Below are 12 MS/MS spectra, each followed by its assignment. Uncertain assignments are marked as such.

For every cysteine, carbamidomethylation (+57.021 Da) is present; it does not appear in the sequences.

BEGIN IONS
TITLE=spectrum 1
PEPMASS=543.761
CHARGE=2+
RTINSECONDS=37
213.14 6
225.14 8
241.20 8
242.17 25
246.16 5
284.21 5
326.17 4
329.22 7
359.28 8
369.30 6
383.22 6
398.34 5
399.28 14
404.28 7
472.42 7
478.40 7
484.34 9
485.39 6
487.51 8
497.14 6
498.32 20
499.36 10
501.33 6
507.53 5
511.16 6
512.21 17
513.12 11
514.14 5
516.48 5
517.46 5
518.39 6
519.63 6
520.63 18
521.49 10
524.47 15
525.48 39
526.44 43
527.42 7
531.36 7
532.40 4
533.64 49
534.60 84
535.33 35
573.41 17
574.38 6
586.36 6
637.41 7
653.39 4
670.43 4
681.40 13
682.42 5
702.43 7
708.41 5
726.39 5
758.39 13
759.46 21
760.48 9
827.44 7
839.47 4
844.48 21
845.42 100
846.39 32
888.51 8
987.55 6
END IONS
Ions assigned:
| m/z | ion |
|---|---|
| 586.36 | y4+ |
| 758.39 | y6+ |
| 845.42 | y7+ |
| 242.17 | b2+ |
| 329.22 | b3+ |
| 501.33 | b5+ |
| 827.44 | y7-H2O+ |
| 225.14 | b2-NH3+ |
| 369.30 | b4-NH3+ |
| 484.34 | b5-NH3+ |
| 534.60 | prec-H2O++ |
| 846.39 | y7+ isotope |
Proposed peptide: LQSGDTYFR
P(correct): 70%

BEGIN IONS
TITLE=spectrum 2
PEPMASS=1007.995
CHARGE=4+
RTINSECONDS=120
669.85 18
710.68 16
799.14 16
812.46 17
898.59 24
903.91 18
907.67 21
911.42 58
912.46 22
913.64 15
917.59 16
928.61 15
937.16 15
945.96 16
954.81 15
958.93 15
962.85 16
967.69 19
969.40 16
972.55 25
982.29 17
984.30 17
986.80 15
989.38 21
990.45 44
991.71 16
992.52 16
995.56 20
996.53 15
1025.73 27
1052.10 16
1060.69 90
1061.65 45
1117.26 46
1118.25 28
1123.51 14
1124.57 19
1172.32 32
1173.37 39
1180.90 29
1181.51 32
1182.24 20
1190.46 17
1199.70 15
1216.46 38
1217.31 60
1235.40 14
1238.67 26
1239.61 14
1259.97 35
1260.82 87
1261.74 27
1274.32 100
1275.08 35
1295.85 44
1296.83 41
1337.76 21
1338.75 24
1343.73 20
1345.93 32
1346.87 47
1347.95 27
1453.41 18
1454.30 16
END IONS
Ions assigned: no assignments
Proposed peptide: no reliable match

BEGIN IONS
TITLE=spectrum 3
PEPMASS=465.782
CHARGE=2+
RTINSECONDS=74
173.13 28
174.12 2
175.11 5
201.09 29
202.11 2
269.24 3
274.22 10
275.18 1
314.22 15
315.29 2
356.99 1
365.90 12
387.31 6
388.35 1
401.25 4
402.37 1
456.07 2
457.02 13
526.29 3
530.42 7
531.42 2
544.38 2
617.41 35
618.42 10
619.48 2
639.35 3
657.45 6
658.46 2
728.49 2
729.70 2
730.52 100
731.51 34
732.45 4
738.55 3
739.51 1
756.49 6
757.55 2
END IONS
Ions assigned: no assignments
Proposed peptide: no reliable match

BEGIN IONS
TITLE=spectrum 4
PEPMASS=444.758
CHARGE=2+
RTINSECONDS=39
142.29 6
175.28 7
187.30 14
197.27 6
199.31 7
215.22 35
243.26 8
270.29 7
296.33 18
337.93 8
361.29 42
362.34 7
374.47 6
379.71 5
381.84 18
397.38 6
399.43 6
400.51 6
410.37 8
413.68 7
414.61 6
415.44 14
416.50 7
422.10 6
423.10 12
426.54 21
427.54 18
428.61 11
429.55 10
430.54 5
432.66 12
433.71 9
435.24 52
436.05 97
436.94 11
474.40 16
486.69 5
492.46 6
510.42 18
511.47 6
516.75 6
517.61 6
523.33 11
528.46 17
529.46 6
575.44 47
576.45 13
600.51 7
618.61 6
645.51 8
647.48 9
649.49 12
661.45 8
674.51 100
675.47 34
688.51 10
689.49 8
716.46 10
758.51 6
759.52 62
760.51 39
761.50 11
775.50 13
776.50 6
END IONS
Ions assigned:
| m/z | ion |
|---|---|
| 175.28 | y1+ |
| 361.29 | y3+ |
| 474.40 | y4+ |
| 575.44 | y5+ |
| 674.51 | y6+ |
| 337.93 | y6++ |
| 775.50 | y7+ |
| 215.22 | b2+ |
| 415.44 | b4+ |
| 528.46 | b5+ |
| 758.51 | y7-NH3+ |
| 197.27 | b2-H2O+ |
| 296.33 | b3-H2O+ |
| 397.38 | b4-H2O+ |
| 510.42 | b5-H2O+ |
| 187.30 | a2+ |
| 436.05 | prec-H2O++ |
| 362.34 | y3+ isotope |
| 511.47 | b5-H2O+ isotope |
| 529.46 | b5+ isotope |
| 576.45 | y5+ isotope |
| 675.47 | y6+ isotope |
| 776.50 | y7+ isotope |
Proposed peptide: ITVTLGER
P(correct): 95%
Share of listed intensity explained: 52%

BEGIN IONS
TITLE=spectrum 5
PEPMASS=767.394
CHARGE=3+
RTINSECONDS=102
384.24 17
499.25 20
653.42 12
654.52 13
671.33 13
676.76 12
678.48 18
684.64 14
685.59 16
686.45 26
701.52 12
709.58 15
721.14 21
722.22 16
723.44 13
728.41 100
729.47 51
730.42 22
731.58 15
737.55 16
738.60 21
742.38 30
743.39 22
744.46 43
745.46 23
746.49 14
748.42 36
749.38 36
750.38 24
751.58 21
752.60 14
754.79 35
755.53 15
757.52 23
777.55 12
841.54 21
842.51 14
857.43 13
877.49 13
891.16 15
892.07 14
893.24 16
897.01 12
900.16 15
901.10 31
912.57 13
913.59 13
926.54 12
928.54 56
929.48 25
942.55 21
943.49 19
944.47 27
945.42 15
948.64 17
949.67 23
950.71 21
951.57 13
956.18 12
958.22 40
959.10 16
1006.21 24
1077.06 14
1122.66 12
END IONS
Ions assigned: no assignments
Proposed peptide: no confident match

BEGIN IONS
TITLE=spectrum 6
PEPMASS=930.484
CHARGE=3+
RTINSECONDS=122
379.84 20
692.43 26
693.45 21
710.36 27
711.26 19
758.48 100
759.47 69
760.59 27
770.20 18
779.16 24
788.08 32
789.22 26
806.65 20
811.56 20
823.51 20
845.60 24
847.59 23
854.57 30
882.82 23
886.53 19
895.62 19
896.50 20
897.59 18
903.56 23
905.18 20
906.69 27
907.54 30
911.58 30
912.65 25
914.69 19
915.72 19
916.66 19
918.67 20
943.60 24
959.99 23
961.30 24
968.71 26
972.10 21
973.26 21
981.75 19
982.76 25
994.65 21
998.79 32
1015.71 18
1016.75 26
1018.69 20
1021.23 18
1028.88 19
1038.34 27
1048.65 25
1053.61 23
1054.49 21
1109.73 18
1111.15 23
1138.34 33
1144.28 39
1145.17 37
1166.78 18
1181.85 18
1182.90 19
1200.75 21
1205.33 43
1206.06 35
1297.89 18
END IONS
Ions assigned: no assignments
Proposed peptide: no confident match

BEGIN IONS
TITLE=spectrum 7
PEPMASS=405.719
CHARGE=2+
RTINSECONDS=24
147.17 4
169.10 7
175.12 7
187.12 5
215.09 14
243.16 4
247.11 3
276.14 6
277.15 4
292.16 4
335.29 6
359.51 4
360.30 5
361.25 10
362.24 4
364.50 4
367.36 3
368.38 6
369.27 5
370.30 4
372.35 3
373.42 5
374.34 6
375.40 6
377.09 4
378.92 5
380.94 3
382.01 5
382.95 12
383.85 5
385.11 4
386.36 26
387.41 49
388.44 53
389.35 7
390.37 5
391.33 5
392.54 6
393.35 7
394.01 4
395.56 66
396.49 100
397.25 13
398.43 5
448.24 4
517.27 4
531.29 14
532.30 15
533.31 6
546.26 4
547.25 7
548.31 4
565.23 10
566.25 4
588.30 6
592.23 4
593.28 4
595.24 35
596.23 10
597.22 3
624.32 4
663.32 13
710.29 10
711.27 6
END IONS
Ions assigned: no assignments
Proposed peptide: no reliable match

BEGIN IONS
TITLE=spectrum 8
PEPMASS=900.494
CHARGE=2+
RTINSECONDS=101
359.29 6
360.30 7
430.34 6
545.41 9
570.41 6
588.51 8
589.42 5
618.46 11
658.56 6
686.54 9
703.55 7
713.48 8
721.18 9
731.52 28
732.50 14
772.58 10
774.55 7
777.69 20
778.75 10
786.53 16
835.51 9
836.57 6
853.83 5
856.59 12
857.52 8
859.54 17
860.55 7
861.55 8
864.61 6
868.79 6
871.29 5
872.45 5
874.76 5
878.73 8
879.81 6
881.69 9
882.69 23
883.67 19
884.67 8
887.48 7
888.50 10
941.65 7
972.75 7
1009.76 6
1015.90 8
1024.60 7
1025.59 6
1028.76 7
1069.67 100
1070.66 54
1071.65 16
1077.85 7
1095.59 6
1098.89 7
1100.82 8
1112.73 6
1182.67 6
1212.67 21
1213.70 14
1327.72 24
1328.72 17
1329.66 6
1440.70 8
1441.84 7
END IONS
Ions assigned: no assignments
Proposed peptide: not identified

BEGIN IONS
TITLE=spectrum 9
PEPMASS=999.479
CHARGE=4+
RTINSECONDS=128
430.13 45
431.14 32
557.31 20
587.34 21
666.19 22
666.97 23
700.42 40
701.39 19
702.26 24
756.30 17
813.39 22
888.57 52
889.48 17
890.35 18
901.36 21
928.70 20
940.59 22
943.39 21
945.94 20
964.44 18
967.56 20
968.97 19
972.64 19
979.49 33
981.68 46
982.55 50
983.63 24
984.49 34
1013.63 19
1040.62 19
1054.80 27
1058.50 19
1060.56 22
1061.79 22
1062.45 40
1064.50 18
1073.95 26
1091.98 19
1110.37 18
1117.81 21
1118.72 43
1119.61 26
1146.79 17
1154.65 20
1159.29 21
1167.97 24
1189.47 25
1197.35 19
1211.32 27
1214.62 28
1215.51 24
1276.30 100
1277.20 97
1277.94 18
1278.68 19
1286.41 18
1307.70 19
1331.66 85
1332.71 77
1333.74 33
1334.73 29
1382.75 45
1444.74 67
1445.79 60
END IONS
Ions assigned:
| m/z | ion |
|---|---|
| 430.13 | y3+ |
| 700.42 | y6+ |
| 813.39 | y7+ |
| 1013.63 | y9+ |
| 940.59 | y17++ |
| 1040.62 | y19++ |
| 1276.30 | y23++ |
| 888.57 | b8+ |
| 1331.66 | b13+ |
| 1444.74 | b14+ |
| 1058.50 | b20++ |
| 1214.62 | b12-H2O+ |
| 701.39 | y6+ isotope |
| 889.48 | b8+ isotope |
| 1215.51 | b12-H2O+ isotope |
| 1445.79 | b14+ isotope |
Proposed peptide: VEEFAAQLGSSIVLPCDVAEDASIDSMFAELGNVWPK
P(correct): 45%
Other possibilities: VEEFAAQLGSSIVLPCDVAEDASIDAM[Oxidation]FAELGNVWPK (45%)
Different peptides fit this precursor.

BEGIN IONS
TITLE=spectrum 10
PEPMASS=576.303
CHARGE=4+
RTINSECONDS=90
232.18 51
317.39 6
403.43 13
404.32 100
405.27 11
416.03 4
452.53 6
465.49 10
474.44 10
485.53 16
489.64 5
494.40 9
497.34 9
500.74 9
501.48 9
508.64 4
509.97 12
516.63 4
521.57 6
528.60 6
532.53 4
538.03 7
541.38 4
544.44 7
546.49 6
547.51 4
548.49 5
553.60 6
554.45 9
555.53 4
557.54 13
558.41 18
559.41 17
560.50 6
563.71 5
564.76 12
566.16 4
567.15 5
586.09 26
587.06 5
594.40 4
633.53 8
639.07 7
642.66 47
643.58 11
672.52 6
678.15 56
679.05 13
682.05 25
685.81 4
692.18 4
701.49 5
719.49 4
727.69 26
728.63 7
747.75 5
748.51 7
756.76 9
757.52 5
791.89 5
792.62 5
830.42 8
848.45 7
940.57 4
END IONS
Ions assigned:
| m/z | ion |
|---|---|
| 501.48 | y5+ |
| 719.49 | y7+ |
| 474.44 | y9++ |
| 509.97 | y10++ |
| 756.76 | y14++ |
| 642.66 | b12++ |
| 678.15 | b13++ |
| 792.62 | b15++ |
| 554.45 | y6-H2O+ |
| 557.54 | y11-H2O++ |
| 586.09 | b11++ or y17+++ |
| 555.53 | y6-H2O+ isotope |
Proposed peptide: VGYIDNAGLHMLADIFAAGVVR
P(correct): 40%

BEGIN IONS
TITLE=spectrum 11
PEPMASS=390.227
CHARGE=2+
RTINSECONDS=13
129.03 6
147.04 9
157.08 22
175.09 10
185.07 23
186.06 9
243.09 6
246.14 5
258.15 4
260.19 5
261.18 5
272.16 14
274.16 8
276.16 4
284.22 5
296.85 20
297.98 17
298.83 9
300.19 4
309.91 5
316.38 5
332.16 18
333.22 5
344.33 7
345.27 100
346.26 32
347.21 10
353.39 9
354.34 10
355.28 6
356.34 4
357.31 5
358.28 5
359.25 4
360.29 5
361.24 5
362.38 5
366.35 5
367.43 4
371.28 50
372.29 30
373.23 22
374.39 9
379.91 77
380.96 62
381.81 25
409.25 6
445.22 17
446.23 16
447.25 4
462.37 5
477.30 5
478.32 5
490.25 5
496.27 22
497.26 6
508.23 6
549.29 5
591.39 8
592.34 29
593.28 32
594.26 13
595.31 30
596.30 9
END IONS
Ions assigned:
| m/z | ion |
|---|---|
| 175.09 | y1+ |
| 272.16 | y2+ |
| 409.25 | y3+ |
| 496.27 | y4+ |
| 595.31 | y5+ |
| 185.07 | b2+ |
| 284.22 | b3+ |
| 371.28 | b4+ |
| 508.23 | b5+ |
| 490.25 | b5-H2O+ |
| 157.08 | a2+ or y1-H2O+ |
| 497.26 | y4+ isotope |
| 596.30 | y5+ isotope |
Proposed peptide: ALVSHPR
P(correct): 90%
Share of listed intensity explained: 22%

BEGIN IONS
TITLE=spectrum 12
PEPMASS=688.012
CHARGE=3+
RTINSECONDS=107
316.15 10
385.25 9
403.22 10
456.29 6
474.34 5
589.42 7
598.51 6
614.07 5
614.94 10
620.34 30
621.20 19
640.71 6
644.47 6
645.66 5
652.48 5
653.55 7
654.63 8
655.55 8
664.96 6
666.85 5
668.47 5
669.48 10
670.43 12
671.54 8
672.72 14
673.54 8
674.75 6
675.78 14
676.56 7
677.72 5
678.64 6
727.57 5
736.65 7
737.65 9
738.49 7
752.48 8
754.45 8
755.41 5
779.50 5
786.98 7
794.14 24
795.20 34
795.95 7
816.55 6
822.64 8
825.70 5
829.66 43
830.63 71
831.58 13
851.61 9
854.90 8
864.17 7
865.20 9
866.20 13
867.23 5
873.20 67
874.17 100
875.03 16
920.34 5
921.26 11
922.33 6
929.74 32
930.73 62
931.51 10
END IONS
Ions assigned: no assignments
Proposed peptide: unidentified

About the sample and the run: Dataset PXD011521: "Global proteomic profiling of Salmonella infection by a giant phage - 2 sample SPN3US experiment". The protein sample was treated with trypsin for digestion. Data were collected on LTQ Orbitrap Velos. Low-resolution MS/MS; allow 0.5 m/z on fragment masses.